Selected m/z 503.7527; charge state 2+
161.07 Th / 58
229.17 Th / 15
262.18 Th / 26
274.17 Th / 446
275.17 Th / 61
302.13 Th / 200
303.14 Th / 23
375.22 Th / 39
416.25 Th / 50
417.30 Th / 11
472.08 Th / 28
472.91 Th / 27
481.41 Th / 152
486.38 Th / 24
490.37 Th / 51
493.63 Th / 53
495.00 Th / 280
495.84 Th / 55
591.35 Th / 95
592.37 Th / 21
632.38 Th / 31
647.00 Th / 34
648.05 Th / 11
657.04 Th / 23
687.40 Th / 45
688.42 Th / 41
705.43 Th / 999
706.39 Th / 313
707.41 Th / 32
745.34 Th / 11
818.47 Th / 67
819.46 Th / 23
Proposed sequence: [+57.0215]-MINTDLSR (65%); else M[+57.0215]INTDLSR (25%)
These differ only in where the modification sits.
From protein: Large ribosomal subunit protein uL4 (RPL4, P36578)
Organism: Homo sapiens
Precursor neutral mass: 1005.491 Da
Annotation under the best match:
y6	705.43
a2	274.17
y6 13C	706.39
precursor-H2O²⁺	495.00
b2	302.13
y5	591.35
y7	818.47
a1	161.07
y4	490.37
b3	416.25
y6-H2O	687.40
y3	375.22
b5	632.38
y2	262.18
y7 13C	819.46
y5 13C	592.37
b3 13C	417.30
b6	745.34

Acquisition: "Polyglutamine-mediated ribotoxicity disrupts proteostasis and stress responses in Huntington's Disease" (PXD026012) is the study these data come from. Organisms in this study: Homo sapiens and Mus musculus. Recorded for this sample: method: CID, ion trap MS/MS peak list (MaxQuant). The protein sample was treated with trypsin for digestion. Low-resolution MS/MS; allow 0.5 m/z on fragment masses.